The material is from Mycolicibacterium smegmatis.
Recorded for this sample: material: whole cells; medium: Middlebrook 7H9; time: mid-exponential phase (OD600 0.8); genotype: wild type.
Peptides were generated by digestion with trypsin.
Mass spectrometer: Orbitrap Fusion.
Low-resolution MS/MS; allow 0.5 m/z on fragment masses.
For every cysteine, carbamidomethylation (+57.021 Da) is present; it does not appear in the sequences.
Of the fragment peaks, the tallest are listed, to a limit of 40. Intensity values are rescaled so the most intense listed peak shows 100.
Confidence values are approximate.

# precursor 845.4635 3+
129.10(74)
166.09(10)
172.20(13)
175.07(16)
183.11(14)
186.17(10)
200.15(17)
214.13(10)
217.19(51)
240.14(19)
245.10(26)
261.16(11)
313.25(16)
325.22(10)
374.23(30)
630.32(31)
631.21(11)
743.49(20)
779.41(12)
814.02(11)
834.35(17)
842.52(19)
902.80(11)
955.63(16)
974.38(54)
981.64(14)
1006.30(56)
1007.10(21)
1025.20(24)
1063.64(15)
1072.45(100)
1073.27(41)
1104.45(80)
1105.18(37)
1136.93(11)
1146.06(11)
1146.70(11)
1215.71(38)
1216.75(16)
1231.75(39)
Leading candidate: AQKPVPNALTLELEPVVAGEM[+15.9949]RR
Estimated confidence: probable
Other contenders: none in contention
PTMs: oxidation on M21
Calculated mass: 2533.3686 Da
Error: +0.0 ppm
Bond coverage: 6 of 22
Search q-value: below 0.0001
From protein: Acyl-acyl-carrier protein desaturase DesA2 (desA2, I7GF12)
Residues: 2-24
Protein's organism: Mycolicibacterium smegmatis
Precursor neutral mass: 2533.369 Da
Residues the ladder does not order: A1-Q2, P4-V5, P6-V16, V17-M21
Matched peaks: [(166.09, "y2++"), (172.20, "a2"), (175.07, "y1"), (183.11, "b2-NH3"), (200.15, "b2"), (313.25, "y2-H2O"), (779.41, "y21+++"), (834.35, "y7"), (955.63, "b19-H2O++"), (1006.30, "y18++"), (1104.45, "y20++")]